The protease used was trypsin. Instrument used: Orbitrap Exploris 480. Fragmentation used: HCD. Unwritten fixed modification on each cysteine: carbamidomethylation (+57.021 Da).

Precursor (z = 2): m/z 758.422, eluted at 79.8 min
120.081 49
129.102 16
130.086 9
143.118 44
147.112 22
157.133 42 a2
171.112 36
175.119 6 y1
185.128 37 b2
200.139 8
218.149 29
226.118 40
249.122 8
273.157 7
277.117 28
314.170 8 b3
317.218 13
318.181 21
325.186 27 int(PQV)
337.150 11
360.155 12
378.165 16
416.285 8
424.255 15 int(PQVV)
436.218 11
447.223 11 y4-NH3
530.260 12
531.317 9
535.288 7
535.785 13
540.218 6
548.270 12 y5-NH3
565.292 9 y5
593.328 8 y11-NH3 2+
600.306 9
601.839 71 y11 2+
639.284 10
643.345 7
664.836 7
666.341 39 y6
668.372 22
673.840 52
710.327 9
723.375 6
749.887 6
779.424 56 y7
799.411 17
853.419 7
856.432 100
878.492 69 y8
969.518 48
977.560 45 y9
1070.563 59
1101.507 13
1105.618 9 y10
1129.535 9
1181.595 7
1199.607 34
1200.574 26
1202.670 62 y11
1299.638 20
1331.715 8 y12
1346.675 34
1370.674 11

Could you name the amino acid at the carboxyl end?
Arginine (R)

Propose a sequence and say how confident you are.
AIEPQVVITTTTSR, confident
Probably mixed in: AVFETLGMHDVVAK, charge 2, m/z 758.89; its peaks: y1 (147.112); b2 (171.112); y2 (218.149); y3 (317.218); b3 (318.181); y4 (416.285); y5 (531.317); y6 (668.372); y7 (799.411); y8 (856.432); y9 (969.518); y10 (1070.563); b10 (1101.507); y11 (1199.607); b11 (1200.574); b12 (1299.638); y12 (1346.675); b13 (1370.674)